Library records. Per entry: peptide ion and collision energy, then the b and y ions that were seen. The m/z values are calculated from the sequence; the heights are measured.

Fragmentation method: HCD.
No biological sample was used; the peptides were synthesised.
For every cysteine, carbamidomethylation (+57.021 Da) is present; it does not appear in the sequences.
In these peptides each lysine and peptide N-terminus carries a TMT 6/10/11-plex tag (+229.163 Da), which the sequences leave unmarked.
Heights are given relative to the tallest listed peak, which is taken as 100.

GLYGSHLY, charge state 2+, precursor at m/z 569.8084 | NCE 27
844.451=13.0 = b6
707.393=26.0 = b5
620.361=3.0 = b4
563.339=2.0 = b3
479.271=53.0 = b7(2+)
432.224=4.0 = y3
422.729=100.0 = b6(2+)
400.276=2.0 = b2
295.165=9.0 = y2
182.081=2.0 = y1

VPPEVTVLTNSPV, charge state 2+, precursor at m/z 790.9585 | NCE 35
1366.778=2.0 = b11
1279.746=4.0 = b10
1165.703=3.0 = b9
1064.655=8.0 = b8
951.571=19.0 = b7
751.455=15.0 = b5
652.387=25.0 = b4
426.291=3.0 = b2
416.214=3.0 = y4
329.239=69.0 = b1
302.171=12.0 = y3
215.139=100.0 = y2

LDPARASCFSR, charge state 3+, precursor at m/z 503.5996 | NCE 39
727.319=7.0 = y6
667.840=2.0 = b10(2+)
656.282=4.0 = y5
626.371=2.0 = b4
624.324=1.0 = b9(2+)
569.250=2.0 = y4
555.334=2.0 = b3
550.790=4.0 = b8(2+)
526.259=100.0 = y9(2+)
470.774=1.0 = b7(2+)
458.281=62.0 = b2
442.214=1.0 = y7(2+)
409.219=2.0 = y3
391.740=1.0 = b5(2+)
343.254=6.0 = b1
262.151=1.0 = y2
175.119=9.0 = y1

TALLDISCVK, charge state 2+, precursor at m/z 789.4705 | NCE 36
1247.723=17.0 = y9
1202.665=10.0 = b9
1176.686=16.0 = y8
1103.597=11.0 = b8
1063.602=28.0 = y7
950.518=38.0 = y6
943.566=13.0 = b7
856.534=22.0 = b6
835.491=59.0 = y5
743.450=100.0 = b5
722.407=46.0 = y4
635.375=19.0 = y3
628.423=29.0 = b4
515.339=54.0 = b3
475.344=17.0 = y2
402.255=50.0 = b2
376.276=61.0 = y1
331.218=32.0 = b1